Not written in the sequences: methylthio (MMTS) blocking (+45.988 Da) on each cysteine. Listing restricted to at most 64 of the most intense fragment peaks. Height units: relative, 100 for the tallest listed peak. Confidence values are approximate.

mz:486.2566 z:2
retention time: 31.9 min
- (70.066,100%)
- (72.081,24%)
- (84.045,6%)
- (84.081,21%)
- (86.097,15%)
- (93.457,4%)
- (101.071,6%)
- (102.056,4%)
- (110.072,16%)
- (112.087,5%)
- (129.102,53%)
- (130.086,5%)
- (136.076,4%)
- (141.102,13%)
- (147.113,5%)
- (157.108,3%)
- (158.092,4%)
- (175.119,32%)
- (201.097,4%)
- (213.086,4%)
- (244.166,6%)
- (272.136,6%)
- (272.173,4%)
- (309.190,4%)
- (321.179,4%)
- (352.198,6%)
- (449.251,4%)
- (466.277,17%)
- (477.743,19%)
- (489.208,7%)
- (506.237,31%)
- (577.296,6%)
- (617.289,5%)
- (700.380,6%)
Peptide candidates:
  RDYAPPPR (95%)
Mods: none
Precursor mass error: +0.2 ppm
Explained intensity: 55%
Order not fixed by the main ion series: R1-D2, Y3-A4
Marked peaks:
70.07: imm P
112.09: imm R-NH3
136.08: imm Y
157.11: y1-H2O
158.09: y1-NH3
175.12: y1
272.14: b2
272.17: y2
352.20: y3-NH3
449.25: y4-NH3
466.28: y4
477.74: precursor-NH3^2
489.21: b4-NH3
506.24: b4
700.38: y6

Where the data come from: The biological source of the sample is Homo sapiens. The proteins underwent trypsin digestion. Acquired on Q Exactive with HCD.